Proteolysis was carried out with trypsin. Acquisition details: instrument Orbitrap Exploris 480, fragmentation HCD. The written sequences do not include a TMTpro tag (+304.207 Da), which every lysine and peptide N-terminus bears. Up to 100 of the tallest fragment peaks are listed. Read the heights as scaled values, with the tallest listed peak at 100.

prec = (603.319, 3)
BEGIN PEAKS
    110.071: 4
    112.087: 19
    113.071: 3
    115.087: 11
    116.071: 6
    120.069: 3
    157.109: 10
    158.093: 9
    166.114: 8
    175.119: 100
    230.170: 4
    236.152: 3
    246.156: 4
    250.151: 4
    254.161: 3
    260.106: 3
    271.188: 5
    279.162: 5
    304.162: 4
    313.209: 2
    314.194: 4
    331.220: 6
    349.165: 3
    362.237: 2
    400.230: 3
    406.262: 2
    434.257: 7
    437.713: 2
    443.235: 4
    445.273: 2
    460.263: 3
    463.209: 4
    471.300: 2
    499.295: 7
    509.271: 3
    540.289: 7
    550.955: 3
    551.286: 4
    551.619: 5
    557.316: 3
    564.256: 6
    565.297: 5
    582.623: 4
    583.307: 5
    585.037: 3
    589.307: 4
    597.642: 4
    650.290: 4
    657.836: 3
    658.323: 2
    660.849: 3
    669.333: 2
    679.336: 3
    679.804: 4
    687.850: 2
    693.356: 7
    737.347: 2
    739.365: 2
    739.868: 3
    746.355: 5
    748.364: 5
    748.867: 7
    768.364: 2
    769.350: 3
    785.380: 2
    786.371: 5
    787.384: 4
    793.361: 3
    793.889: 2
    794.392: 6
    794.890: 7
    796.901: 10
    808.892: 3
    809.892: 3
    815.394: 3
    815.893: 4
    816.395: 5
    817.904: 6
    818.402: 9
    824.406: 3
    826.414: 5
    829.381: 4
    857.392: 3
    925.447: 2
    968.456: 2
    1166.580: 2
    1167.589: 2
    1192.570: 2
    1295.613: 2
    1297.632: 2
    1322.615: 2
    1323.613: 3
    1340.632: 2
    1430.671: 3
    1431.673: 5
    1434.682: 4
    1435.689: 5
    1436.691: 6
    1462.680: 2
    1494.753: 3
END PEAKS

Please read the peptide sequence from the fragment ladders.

Precursor neutral mass is 1806.935 Da (m/z 603.319, charge state 3+).

We read the y series from the C-terminus, starting from water plus a proton (19.018):
y1 175.119: +156.101 = R
y2 331.220: +156.101 = R
y3 460.263: +129.043 = E
y4 589.307: +129.044 = E
The whole peptide (MH+) lies 1218.64 above the last y ion, matching a gap, left open

Reading from the N-terminal end, the b series starts at a proton (1.007):
b1 434.257: +433.250 = E with the terminal +304.21
b2 565.297: +131.040 = M
b3 693.356: +128.059 = Q

The complement of y 589.307 lies 526.29 from b 693.356: a gap, left open

These steps get as far as EMQ<526.29>EERR, leaving the gaps open.

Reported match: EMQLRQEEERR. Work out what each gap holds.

- LRQE: calculated 526.286, observed 526.29
Peptide mass: 1806.933 Da (calculated).

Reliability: confident
Assigned peaks: 112.09 imm(R-NH3); 157.11 y1-H2O; 158.09 y1-NH3; 166.11 y2++; 175.12 y1; 313.21 y2-H2O; 314.19 y2-NH3; 331.22 y2; 406.26 a1; 434.26 b1; 443.24 y3-NH3; 460.26 y3; 565.30 b2; 589.31 y4; 597.64 precursor-NH3+++; 679.34 y10-NH3++; 687.85 y10++; 693.36 b3; 739.37 b9++; 739.87 b9++ M+1; 829.38 y6-NH3